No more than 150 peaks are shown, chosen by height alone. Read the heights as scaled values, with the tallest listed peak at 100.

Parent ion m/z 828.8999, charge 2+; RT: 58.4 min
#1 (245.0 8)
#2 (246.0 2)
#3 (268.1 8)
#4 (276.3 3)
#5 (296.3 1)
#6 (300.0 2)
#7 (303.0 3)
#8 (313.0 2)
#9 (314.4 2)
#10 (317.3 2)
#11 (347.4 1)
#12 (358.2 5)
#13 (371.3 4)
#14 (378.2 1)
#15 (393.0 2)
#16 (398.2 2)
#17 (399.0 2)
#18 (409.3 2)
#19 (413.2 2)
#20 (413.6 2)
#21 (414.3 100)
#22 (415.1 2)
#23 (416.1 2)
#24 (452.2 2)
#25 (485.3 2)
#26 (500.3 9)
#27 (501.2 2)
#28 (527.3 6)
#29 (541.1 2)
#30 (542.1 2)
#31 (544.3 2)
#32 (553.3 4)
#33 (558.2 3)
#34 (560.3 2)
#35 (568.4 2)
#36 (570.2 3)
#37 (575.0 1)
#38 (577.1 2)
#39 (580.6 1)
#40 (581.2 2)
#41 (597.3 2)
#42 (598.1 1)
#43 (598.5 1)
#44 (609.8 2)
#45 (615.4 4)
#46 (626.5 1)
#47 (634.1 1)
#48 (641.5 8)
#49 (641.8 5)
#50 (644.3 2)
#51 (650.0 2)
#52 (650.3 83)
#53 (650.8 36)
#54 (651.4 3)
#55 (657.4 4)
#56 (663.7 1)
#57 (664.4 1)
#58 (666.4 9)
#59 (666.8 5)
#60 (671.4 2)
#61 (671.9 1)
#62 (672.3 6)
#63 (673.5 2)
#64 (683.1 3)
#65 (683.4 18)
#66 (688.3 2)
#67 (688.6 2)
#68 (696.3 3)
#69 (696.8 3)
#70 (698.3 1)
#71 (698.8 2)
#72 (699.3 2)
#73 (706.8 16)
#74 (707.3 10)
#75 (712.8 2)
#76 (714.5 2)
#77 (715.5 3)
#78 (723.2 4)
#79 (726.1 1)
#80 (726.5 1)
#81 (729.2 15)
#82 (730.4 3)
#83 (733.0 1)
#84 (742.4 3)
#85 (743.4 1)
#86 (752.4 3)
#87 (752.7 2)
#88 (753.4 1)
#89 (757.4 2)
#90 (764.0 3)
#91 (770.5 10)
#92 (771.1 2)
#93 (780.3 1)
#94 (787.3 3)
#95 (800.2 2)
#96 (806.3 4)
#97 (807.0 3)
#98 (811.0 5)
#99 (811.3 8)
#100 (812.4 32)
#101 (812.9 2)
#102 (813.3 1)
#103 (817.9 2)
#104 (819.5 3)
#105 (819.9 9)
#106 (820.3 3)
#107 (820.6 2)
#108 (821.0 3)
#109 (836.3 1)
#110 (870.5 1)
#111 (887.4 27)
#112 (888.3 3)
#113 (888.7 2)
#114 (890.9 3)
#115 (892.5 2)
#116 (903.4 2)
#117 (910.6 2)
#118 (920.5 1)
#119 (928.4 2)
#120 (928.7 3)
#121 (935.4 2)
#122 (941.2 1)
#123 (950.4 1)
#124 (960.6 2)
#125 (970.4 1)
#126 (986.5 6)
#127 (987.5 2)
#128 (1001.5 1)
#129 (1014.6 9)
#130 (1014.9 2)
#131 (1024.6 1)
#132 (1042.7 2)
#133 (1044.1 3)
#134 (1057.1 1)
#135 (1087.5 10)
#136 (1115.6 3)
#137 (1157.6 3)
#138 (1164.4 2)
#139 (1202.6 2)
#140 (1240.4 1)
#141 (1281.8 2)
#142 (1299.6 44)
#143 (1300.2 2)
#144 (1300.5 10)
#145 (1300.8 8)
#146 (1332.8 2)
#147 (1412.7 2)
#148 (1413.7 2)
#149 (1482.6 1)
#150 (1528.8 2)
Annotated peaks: 276.3 is y2, 500.3 is y4, 615.4 is y5, 672.3 is y6, 729.2 is y7, 887.4 is y9, 986.5 is y10, 1087.5 is y11, 544.3 is y11++, 1299.6 is y13, 650.3 is y13++, 706.8 is y14++, 245.0 is b2, 358.2 is b3, 570.2 is b5, 770.5 is b7, 1157.6 is b12, 812.4 is y8-H2O, 641.5 is y13-H2O++, 752.4 is b7-H2O, 742.4 is a7, 1014.6 is a11, 819.9 is precursor-H2O++, 501.2 is y4 M+1, 673.5 is y6 M+1, 730.4 is y7 M+1, 888.3 is y9 M+1, 987.5 is y10 M+1
Call: MLIPDTVGTGGDSHTR
Certainty: firm, 99%
Lower-ranked matches: none found
Mods: none | Molecular formula: C68H113N21O25S | Calculated mass: 1655.7937 Da | Precursor error: -5.1 ppm | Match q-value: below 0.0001 | Organism: Prymnesium parvum | Neutral mass: 1655.785 Da

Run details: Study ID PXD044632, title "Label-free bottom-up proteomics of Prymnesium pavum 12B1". Origin (species): Prymnesium parvum. Experimental condition: strain: 12B1; material: lyophilized cell pellet; extract: tryptic peptides (urea/SDS lysate). Cleavage enzyme: trypsin. Acquisition: CID on Orbitrap Fusion. Fragment masses are of low resolution, good to about 0.5 m/z.